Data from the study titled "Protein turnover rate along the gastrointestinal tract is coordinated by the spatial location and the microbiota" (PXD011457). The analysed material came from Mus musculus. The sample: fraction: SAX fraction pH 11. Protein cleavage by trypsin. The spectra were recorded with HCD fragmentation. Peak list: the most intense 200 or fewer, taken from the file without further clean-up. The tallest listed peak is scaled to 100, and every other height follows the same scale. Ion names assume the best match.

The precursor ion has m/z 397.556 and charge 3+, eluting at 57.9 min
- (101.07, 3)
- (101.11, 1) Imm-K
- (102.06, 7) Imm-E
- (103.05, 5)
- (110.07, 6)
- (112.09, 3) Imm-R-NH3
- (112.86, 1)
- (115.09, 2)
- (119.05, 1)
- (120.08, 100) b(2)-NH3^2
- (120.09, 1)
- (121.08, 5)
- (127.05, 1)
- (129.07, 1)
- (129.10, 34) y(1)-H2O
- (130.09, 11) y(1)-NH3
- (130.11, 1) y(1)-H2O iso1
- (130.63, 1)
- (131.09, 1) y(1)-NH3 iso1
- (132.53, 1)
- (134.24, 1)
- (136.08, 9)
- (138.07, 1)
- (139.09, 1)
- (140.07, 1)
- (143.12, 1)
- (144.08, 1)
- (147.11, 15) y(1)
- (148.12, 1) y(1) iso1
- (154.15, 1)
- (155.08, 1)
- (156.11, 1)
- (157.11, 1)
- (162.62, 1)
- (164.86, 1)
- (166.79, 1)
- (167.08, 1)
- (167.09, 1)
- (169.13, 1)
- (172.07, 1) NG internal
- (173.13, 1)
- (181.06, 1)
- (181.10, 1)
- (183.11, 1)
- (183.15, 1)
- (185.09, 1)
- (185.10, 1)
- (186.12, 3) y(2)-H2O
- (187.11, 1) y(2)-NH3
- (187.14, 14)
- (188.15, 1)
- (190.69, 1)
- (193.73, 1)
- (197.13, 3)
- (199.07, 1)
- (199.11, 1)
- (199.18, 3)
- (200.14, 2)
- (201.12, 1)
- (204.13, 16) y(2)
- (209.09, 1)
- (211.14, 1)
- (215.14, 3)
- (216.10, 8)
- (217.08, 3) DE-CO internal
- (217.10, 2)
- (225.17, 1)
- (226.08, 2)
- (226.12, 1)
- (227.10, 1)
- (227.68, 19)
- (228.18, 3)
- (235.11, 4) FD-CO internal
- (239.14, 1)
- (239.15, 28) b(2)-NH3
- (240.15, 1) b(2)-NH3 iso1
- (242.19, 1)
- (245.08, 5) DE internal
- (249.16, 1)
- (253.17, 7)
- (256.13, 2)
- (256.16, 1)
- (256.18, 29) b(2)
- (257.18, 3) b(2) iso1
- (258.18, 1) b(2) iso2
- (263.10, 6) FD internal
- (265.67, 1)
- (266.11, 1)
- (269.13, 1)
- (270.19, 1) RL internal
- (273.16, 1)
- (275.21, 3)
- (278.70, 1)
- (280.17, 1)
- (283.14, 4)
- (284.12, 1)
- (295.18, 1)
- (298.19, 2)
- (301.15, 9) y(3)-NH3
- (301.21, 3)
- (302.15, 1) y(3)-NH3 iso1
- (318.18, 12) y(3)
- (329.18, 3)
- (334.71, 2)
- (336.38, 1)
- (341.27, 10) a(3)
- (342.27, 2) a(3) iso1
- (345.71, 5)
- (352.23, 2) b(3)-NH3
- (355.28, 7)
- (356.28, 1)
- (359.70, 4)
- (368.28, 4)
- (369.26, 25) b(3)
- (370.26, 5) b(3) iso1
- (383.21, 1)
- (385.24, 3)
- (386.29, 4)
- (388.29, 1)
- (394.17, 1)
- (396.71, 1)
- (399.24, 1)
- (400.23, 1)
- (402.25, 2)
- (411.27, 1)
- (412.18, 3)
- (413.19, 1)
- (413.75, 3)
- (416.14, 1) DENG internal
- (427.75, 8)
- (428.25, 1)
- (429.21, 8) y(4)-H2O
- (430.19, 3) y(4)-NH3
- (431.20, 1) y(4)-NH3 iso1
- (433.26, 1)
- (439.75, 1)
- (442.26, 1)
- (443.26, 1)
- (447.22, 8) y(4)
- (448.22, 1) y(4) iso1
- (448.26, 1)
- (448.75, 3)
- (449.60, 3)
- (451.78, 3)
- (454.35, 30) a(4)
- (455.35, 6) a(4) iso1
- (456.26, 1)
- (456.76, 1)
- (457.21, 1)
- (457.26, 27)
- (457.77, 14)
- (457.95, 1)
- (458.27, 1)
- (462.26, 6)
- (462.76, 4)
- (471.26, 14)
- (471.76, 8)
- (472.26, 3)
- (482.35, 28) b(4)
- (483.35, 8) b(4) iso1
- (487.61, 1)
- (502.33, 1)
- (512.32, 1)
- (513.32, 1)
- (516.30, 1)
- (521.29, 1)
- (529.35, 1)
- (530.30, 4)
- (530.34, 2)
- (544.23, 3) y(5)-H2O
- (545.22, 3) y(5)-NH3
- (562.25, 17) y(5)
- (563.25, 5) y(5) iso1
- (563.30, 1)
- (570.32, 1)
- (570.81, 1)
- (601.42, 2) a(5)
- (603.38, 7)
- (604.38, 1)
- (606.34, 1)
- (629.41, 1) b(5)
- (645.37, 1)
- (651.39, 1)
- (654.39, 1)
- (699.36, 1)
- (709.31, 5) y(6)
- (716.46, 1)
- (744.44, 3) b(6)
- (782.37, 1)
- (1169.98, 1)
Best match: VRLIFDENGK - 99%
Molecular formula: C53H87N15O16; Calculated mass: 1189.6455 Da; Share of listed intensity explained: 58%; Backbone bonds with an ion: 8 of 9; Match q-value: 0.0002; Species: Mus musculus; Order not shown by the fragments: V1-R2